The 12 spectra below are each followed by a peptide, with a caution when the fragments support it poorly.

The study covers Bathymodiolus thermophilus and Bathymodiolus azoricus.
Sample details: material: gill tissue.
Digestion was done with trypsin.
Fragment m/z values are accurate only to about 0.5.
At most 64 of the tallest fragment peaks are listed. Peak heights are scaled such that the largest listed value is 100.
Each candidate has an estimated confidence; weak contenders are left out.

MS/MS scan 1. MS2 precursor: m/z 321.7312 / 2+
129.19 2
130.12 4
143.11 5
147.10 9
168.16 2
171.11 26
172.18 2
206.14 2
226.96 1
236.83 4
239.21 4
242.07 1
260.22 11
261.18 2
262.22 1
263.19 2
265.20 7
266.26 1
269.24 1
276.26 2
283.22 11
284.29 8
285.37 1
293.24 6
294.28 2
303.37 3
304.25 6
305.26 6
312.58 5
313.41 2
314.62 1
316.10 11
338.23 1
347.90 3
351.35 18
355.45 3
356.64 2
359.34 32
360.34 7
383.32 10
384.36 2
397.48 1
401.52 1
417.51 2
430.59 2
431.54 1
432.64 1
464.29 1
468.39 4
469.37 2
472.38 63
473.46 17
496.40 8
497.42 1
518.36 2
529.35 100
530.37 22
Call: unassigned

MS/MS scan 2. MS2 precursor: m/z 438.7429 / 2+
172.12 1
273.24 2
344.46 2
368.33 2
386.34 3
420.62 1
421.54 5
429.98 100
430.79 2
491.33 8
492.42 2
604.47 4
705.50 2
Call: GNTIGSSIK (85%); alternatively none of these (15%)
Assigned peaks:
172.12 1 b2+
273.24 2 b3+
344.46 2 y7-H2O++
368.33 2 b4-H2O+
386.34 3 b4+
420.62 1 ?
421.54 5 ?
429.98 100 parent-H2O++
430.79 2 ?
491.33 8 y5+
492.42 2 y5+ isotope
604.47 4 y6+
705.50 2 y7+

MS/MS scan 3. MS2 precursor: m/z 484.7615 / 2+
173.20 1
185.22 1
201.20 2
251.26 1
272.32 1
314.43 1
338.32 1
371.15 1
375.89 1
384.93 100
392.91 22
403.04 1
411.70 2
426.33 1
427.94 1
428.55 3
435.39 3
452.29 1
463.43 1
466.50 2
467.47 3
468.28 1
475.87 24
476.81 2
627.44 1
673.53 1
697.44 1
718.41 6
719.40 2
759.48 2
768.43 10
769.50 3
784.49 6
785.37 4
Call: unknown

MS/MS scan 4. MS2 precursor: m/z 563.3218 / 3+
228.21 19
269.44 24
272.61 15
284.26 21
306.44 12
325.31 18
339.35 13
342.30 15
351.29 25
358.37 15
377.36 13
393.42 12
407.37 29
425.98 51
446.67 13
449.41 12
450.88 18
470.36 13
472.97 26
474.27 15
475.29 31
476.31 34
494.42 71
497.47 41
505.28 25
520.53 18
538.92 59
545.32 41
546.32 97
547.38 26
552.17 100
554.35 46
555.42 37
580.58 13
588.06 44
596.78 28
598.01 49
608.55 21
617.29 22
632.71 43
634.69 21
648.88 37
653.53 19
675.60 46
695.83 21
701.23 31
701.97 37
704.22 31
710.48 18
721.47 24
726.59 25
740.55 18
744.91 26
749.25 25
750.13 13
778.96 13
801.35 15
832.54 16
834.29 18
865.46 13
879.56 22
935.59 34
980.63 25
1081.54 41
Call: unassigned

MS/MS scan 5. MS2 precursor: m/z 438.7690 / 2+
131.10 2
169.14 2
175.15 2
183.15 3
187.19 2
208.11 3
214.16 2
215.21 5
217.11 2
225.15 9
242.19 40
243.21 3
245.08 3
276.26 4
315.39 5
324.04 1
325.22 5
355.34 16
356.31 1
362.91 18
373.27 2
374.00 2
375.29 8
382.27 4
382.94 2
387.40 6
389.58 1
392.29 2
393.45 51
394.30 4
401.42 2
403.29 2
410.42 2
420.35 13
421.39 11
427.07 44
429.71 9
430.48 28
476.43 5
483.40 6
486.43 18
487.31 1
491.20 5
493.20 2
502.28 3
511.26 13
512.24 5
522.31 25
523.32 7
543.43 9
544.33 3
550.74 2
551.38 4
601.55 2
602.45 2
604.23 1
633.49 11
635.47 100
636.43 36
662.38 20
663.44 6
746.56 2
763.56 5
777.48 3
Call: IQLFVTR (95%)
Assigned peaks:
131.10 2 ?
169.14 2 ?
175.15 2 y1+
183.15 3 ?
187.19 2 ?
208.11 3 ?
214.16 2 ?
215.21 5 ?
217.11 2 ?
225.15 9 b2-NH3+
242.19 40 b2+
243.21 3 ?
245.08 3 ?
276.26 4 y2+
315.39 5 ?
324.04 1 ?
325.22 5 ?
355.34 16 b3+
356.31 1 b3+ isotope
362.91 18 ?
373.27 2 ?
374.00 2 ?
375.29 8 y3+
382.27 4 y6++
382.94 2 ?
387.40 6 ?
389.58 1 ?
392.29 2 ?
393.45 51 ?
394.30 4 ?
401.42 2 ?
403.29 2 ?
410.42 2 ?
420.35 13 ?
421.39 11 ?
427.07 44 ?
429.71 9 parent-H2O++
430.48 28 ?
476.43 5 ?
483.40 6 ?
486.43 18 ?
487.31 1 ?
491.20 5 ?
493.20 2 ?
502.28 3 b4+
511.26 13 ?
512.24 5 ?
522.31 25 y4+
523.32 7 y4+ isotope
543.43 9 ?
544.33 3 ?
550.74 2 ?
551.38 4 ?
601.55 2 ?
602.45 2 ?
604.23 1 ?
633.49 11 ?
635.47 100 y5+
636.43 36 y5+ isotope
662.38 20 ?
663.44 6 ?
746.56 2 ?
763.56 5 y6+
777.48 3 ?

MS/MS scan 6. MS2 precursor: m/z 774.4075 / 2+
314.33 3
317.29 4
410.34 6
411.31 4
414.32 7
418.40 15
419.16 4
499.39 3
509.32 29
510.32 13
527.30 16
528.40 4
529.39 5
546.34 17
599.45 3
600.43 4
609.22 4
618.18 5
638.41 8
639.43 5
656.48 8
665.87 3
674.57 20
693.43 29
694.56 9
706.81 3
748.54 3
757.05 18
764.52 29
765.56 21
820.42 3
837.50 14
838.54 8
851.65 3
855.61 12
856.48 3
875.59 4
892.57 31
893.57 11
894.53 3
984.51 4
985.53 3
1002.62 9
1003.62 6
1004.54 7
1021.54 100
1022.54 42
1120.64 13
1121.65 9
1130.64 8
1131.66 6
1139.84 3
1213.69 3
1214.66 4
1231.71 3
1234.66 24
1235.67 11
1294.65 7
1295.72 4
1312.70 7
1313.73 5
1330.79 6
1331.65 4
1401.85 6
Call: unassigned

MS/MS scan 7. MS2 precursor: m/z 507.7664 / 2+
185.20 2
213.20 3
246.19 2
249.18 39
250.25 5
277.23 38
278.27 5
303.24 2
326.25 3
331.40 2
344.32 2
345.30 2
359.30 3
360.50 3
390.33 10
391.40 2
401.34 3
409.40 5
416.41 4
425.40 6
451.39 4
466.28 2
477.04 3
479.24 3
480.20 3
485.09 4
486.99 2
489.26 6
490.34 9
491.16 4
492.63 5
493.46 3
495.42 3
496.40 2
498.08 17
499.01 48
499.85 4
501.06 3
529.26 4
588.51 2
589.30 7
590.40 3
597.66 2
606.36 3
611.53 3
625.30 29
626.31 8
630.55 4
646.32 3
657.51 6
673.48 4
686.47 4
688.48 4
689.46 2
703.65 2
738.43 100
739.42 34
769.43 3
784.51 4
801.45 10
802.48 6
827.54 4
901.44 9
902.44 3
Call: IYLDTYAR (70%); alternatively none of these (30%)
Assigned peaks:
185.20 2 ?
213.20 3 ?
246.19 2 y2+
249.18 39 a2+
250.25 5 ?
277.23 38 b2+
278.27 5 ?
303.24 2 ?
326.25 3 ?
331.40 2 ?
344.32 2 ?
345.30 2 ?
359.30 3 ?
360.50 3 ?
390.33 10 b3+
391.40 2 b3+ isotope
401.34 3 ?
409.40 5 y3+
416.41 4 ?
425.40 6 ?
451.39 4 ?
466.28 2 ?
477.04 3 ?
479.24 3 ?
480.20 3 ?
485.09 4 ?
486.99 2 ?
489.26 6 ?
490.34 9 ?
491.16 4 ?
492.63 5 ?
493.46 3 ?
495.42 3 ?
496.40 2 ?
498.08 17 ?
499.01 48 parent-H2O++
499.85 4 ?
501.06 3 ?
529.26 4 ?
588.51 2 ?
589.30 7 ?
590.40 3 ?
597.66 2 ?
606.36 3 b5+
611.53 3 ?
625.30 29 y5+
626.31 8 y5+ isotope
630.55 4 ?
646.32 3 ?
657.51 6 ?
673.48 4 ?
686.47 4 ?
688.48 4 ?
689.46 2 ?
703.65 2 ?
738.43 100 y6+
739.42 34 y6+ isotope
769.43 3 b6+
784.51 4 ?
801.45 10 ?
802.48 6 ?
827.54 4 ?
901.44 9 y7+
902.44 3 y7+ isotope

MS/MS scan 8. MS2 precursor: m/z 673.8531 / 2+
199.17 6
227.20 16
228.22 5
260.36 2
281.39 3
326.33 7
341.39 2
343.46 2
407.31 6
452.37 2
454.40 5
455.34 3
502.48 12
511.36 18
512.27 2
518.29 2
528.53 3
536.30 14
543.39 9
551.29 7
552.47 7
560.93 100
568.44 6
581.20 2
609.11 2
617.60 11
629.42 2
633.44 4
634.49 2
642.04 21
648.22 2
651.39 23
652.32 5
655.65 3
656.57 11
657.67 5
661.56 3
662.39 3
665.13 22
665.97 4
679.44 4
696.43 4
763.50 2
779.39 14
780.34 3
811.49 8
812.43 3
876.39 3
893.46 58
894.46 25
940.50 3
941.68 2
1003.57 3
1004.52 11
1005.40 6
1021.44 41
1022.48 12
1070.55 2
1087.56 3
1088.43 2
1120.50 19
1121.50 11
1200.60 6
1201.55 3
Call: unassigned

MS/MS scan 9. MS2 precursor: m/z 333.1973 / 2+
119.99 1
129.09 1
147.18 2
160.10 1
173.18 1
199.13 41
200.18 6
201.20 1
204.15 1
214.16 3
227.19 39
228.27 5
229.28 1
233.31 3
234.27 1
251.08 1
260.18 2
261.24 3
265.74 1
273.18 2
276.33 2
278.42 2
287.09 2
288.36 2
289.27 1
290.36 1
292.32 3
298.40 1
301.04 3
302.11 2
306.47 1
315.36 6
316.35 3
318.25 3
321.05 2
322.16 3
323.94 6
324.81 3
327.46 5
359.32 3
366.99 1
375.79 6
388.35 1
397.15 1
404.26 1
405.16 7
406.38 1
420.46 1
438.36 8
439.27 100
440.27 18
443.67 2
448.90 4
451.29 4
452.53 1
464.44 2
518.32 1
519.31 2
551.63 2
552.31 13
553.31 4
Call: no confident match

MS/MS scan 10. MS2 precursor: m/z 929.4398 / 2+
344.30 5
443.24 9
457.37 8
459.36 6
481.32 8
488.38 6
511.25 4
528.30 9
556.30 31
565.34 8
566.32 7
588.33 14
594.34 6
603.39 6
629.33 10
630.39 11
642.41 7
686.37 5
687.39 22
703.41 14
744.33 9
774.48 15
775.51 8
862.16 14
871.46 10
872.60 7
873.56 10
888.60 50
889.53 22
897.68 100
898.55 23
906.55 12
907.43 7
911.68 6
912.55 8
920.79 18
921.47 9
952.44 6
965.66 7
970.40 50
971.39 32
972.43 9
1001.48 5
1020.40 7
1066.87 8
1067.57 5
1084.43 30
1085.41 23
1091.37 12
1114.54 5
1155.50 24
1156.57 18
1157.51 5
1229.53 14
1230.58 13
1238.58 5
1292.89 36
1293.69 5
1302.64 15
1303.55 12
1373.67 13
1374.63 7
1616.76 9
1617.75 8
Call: unassigned

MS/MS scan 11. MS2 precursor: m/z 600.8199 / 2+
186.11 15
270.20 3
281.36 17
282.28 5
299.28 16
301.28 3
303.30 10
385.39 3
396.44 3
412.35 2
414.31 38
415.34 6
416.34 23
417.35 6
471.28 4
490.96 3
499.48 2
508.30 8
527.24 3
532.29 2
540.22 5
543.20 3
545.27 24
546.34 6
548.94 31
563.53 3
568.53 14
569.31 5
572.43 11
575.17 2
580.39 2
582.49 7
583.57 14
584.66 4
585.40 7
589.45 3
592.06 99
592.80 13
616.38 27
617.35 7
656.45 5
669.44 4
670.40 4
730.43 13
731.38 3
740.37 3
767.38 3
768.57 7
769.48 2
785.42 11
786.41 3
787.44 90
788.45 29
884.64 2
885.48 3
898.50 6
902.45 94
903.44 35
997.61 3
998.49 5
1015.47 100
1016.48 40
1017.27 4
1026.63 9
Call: no peptide assigned

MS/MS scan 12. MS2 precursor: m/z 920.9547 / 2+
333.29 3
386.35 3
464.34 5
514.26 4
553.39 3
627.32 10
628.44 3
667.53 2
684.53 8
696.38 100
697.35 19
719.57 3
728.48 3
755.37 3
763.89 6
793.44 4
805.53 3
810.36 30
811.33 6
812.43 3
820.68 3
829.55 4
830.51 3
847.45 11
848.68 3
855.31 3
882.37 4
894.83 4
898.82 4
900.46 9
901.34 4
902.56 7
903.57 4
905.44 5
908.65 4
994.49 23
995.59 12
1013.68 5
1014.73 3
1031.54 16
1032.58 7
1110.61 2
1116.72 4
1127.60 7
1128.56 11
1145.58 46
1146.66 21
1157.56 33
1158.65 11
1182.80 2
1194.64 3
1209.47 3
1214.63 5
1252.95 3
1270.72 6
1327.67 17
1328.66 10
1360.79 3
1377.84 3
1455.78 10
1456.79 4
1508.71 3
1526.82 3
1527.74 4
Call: not identified